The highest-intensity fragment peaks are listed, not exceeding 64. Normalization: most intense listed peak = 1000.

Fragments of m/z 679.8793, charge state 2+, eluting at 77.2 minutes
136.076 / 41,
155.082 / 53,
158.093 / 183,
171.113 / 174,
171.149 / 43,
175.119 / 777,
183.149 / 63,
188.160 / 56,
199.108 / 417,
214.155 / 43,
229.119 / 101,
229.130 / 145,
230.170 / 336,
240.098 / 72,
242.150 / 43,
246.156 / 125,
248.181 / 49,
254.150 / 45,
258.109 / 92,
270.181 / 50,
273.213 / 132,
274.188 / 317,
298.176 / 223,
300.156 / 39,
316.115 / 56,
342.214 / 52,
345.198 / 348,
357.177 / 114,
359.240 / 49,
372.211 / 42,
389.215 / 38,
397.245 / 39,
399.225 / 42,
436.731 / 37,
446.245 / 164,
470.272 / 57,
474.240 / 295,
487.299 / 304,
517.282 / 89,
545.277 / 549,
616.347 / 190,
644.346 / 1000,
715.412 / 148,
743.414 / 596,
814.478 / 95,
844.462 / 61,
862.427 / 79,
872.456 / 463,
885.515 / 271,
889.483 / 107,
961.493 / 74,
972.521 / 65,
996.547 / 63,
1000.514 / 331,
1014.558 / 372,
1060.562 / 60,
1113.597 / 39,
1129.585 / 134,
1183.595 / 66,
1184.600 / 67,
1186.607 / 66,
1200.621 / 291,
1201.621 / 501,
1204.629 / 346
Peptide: [TMT6plex]-DEAVVEQIAR 99%
Molecular formula: C55[13C]4H100N15[15N]O20
Theoretical neutral mass: 1357.7404 Da
Matched intensity: 70%
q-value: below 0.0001
Protein: Myb-binding protein 1A (Mybbp1a, Q7TPV4)
Protein's organism: Mus musculus
Precursor neutral mass: 1357.744 Da
Order not fixed by the main ion series: none
Assigned peaks: 644.346 b4; 175.119 y1; 743.414 b5; 545.277 b3; 872.456 b6; 1014.558 y9; 345.198 b1; 230.170 whole tag; 1000.514 b7; 487.299 y4; 474.240 b2; 885.515 y8; 616.347 y5; 158.093 y1-NH3; 171.113 int AV; 446.245 a2; 715.412 y6; 229.130 y2-NH3; 246.156 y2; 357.177 int VEQ; 229.119 int VE; 814.478 y7; 258.109 int EQ; 517.282 a3; 240.098 int EQ-H2O; 972.521 a7; 996.547 y9-H2O; 844.462 a6; 470.272 y4-NH3; 342.214 y3-NH3; 270.181 int AVV; 359.240 y3; 214.155 int QI-CO; 242.150 int QI; 399.225 int EAVV; 1113.597 b8; 300.156 int EAV

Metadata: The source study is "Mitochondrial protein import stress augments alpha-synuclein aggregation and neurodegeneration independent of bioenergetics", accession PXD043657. Organism(s): Mus musculus. Cleavage enzyme: trypsin. Data acquired on Orbitrap Fusion Lumos.